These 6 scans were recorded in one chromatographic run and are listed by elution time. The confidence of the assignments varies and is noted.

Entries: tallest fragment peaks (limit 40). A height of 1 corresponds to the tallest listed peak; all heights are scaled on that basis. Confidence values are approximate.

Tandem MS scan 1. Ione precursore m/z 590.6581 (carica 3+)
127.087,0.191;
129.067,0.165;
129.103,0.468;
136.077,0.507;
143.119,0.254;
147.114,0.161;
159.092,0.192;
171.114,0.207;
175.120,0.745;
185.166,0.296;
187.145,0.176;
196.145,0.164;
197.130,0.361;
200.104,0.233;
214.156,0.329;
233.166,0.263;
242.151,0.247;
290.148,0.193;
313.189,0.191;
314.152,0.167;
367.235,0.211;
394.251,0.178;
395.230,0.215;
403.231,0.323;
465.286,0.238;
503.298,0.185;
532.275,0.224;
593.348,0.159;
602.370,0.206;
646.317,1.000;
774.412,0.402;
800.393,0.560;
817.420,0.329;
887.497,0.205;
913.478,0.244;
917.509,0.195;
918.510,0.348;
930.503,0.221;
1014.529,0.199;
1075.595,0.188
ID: QLAVAQQTLK[+43.0058]NELDR
ID confidence: fairly confident
Ion assignments: 143.119 -> int(AV-CO); 171.114 -> int(AV); 175.120 -> y1; 200.104 -> int(AQ); 214.156 -> a2; 242.151 -> b2; 290.148 -> y2; 313.189 -> b3; 395.230 -> b4-NH3; 403.231 -> y3; 465.286 -> b5-H2O; 532.275 -> y4; 593.348 -> b6-H2O; 646.317 -> y5; 800.393 -> y6-NH3; 817.420 -> y6; 913.478 -> y7-NH3; 930.503 -> y7; 1014.529 -> y8-NH3

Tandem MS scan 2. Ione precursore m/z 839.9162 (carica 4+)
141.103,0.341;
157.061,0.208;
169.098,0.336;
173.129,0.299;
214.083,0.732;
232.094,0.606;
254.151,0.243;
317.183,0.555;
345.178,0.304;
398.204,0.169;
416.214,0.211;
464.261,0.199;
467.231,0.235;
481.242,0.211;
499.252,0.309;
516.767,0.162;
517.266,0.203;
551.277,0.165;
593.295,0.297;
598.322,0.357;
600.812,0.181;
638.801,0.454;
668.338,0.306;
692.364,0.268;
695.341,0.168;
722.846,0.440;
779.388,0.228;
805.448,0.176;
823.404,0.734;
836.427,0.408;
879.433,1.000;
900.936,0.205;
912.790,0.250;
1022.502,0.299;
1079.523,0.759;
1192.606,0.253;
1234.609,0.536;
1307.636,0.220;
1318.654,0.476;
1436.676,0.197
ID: SSGLATVPAPGLERDH[+57.0215]GAVEDLGGC[+57.0215]LVEYMAK
ID confidence: doubtful
Other possibilities: SSGLATVPAPGLERDHGAVEDLGGC[+57.0215]LVEYM[+57.0215]AK [doubtful]
These differ only in where the modification sits.
Ion assignments (top candidate): 157.061 -> b2-H2O; 214.083 -> b3-H2O; 232.094 -> b3; 317.183 -> a4; 345.178 -> b4; 398.204 -> b5-H2O; 416.214 -> b5; 499.252 -> b6-H2O; 517.266 -> b6; 598.322 -> b7-H2O; 668.338 -> int(PGLERD); 823.404 -> b16^2+; 836.427 -> y7-NH3

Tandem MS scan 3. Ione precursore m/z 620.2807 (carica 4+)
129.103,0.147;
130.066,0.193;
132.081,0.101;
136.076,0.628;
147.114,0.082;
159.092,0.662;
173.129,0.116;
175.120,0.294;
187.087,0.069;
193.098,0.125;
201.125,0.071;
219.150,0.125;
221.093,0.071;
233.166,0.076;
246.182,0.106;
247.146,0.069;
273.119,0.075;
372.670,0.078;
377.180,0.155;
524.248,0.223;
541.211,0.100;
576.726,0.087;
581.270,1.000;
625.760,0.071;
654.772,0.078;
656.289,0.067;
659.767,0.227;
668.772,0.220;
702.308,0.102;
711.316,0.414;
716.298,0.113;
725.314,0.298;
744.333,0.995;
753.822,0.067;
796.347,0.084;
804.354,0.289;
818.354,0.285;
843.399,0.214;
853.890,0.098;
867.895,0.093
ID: GNTIEIQGDDAPSLWVYGFSDR with a potassium ion in place of a proton (+37.956 Da) (unlocalised)
ID confidence: tentative
Ion assignments: 136.076 -> imm(Y); 159.092 -> imm(W); 173.129 -> int(SL-CO); 175.120 -> y1; 193.098 -> int(YG-CO); 201.125 -> int(SL); 221.093 -> int(YG); 273.119 -> b3; 372.670 -> y6^2+; 377.180 -> y3; 524.248 -> y4; 581.270 -> y5; 744.333 -> y6; 843.399 -> y7

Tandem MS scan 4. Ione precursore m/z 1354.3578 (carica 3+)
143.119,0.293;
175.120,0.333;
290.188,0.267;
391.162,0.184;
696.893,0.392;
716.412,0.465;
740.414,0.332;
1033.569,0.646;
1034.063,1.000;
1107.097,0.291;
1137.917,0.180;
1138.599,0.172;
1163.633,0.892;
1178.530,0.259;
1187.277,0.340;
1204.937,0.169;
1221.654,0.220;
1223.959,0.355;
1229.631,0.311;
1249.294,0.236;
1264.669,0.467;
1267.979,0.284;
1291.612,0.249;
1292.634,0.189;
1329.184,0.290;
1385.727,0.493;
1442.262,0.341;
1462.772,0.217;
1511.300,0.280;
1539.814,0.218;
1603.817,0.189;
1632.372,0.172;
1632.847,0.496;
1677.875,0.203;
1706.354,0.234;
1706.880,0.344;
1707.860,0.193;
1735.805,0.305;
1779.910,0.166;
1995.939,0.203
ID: LFDQFFGEH[+57.0215]LLESDLFPTSTSLSPFYLRPPSFLR
ID confidence: doubtful
Other possibilities: [+57.0215]-LFDQFFGEHLLESDLFPTSTSLSPFYLRPPSFLR [doubtful]
These differ only in where the modification sits.
Ion assignments (top candidate): 175.120 -> y1; 391.162 -> int(FDQ); 696.893 -> y11^2+; 716.412 -> y6; 740.414 -> y12^2+; 1033.569 -> y18^2+; 1034.063 -> y18^2+ M+1; 1107.097 -> y19^2+; 1163.633 -> y20^2+; 1178.530 -> b9; 1264.669 -> y22^2+; 1291.612 -> b10; 1329.184 -> y23^2+; 1385.727 -> y24^2+; 1442.262 -> y25^2+; 1462.772 -> y12-NH3; 1603.817 -> y27^2+; 1735.805 -> b14; 1995.939 -> b16

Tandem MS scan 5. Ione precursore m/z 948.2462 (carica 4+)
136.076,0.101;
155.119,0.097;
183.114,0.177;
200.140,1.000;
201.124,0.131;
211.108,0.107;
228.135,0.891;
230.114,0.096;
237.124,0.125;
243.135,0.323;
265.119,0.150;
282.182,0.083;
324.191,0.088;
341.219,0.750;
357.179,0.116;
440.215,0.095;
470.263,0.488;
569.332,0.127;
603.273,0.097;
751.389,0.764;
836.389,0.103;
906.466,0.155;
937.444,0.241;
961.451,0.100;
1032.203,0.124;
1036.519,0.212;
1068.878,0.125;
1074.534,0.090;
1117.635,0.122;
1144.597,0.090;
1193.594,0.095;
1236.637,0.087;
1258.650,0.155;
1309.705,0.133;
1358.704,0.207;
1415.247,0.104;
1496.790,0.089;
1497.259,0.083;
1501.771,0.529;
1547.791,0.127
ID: NLLEVQTYISILQQIIHTT[+79.9663]PPASIVTSGMREEK
ID confidence: tentative
Other possibilities: NLLEVQTYISILQQIIHT[+79.9663]TPPASIVTSGMREEK [doubtful]
These differ only in where the modification sits.
Ion assignments (top candidate): 136.076 -> imm(Y); 183.114 -> int(IS-H2O); 200.140 -> a2; 201.124 -> int(IS); 211.108 -> b2-NH3; 228.135 -> b2; 230.114 -> int(QT); 237.124 -> int(TY-CO); 243.135 -> int(LE); 265.119 -> int(TY); 324.191 -> b3-NH3; 341.219 -> b3; 357.179 -> int(EVQ); 470.263 -> b4; 569.332 -> b5; 751.389 -> y14^2+; 836.389 -> y7; 937.444 -> y8; 1036.519 -> y9; 1074.534 -> y28^3+; 1144.597 -> b10-NH3; 1193.594 -> y21-NH3^2+; 1236.637 -> y11; 1258.650 -> y22^2+; 1309.705 -> y24-H3PO4^2+; 1358.704 -> y24^2+; 1415.247 -> y25^2+; 1496.790 -> y26^2+; 1501.771 -> y14

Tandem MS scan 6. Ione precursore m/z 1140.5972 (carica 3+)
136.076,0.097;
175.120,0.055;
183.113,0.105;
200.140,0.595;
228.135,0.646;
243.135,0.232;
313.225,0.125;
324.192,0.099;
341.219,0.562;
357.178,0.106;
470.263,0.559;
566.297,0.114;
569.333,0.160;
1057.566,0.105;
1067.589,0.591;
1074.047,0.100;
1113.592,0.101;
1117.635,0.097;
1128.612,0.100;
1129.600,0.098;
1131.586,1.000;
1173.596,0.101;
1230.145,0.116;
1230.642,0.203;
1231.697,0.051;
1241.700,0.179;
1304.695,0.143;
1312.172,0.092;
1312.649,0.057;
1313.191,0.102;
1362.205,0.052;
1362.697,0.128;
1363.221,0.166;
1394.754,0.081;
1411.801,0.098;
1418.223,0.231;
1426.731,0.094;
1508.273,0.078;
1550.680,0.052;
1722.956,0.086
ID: NLLEVQTYISILQQIIHTT[+79.9663]PPASIVTSGM[+15.9949]R
ID confidence: tentative
Other possibilities: NLLEVQTYISILQQIIHT[+79.9663]TPPASIVTSGM[+15.9949]R [doubtful]; NLLEVQTYISILQQIIHT[+79.9663]TP[+15.9949]PASIVTSGMR [doubtful]; NLLEVQTYISILQQIIHT[+79.9663]TPP[+15.9949]ASIVTSGMR [doubtful]
These differ only in where the modification sits.
Ion assignments (top candidate): 136.076 -> imm(Y); 175.120 -> y1; 200.140 -> a2; 228.135 -> b2; 243.135 -> int(LE); 313.225 -> a3; 324.192 -> b3-NH3; 341.219 -> b3; 357.178 -> int(EVQ); 470.263 -> b4; 566.297 -> y11^2+; 569.333 -> b5; 1057.566 -> b9-NH3; 1067.589 -> y11-CH4SO; 1131.586 -> y11; 1173.596 -> y21^2+; 1230.145 -> y22^2+; 1230.642 -> y22^2+ M+1; 1362.205 -> y24^2+; 1362.697 -> y24^2+ M+1

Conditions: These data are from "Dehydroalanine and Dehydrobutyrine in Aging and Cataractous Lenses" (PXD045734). The sample is from Homo sapiens. Recorded for this sample: material: lens fiber cells; extract: urea-insoluble fraction; lens region: outer nucleus. Digested with trypsin. Note that the data were acquired on Q Exactive with HCD fragmentation.